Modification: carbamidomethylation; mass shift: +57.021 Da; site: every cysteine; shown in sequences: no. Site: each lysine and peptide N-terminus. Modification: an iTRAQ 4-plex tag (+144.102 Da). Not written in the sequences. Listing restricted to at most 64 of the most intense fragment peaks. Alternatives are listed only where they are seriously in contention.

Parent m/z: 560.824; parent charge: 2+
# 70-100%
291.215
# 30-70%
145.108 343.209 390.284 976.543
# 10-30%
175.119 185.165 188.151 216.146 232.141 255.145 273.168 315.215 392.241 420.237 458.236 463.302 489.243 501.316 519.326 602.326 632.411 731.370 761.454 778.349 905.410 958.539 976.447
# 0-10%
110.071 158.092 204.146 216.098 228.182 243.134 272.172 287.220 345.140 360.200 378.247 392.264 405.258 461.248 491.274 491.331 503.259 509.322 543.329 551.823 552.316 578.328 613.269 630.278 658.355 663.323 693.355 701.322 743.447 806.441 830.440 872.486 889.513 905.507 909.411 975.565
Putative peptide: SQELEVK
Certainty: 99%
Monoisotopic mass: 1119.6379 Da; Intensity explained: 48%
Peak identities:
* 291.215 = y1
* 390.284 = y2
* 145.108 = whole tag
* 489.243 = b3
* 519.326 = y3
* 731.370 = b5
* 632.411 = y4
* 602.326 = b4
* 232.141 = b1
* 501.316 = y3-H2O
* 761.454 = y5
* 552.316 = parent-NH3^2
* 360.200 = b2
* 204.146 = a1
* 461.248 = a3
* 889.513 = y6
* 872.486 = y6-NH3
* 551.823 = parent-H2O^2
* 830.440 = b6
* 243.134 = EL internal
* 743.447 = y5-H2O

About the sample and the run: Source species: Mus musculus. Recorded for this sample: material: sperm; itraq mix: Cmtm4 knockout and wild type. Proteolysis: trypsin. Instrument of acquisition: Q Exactive.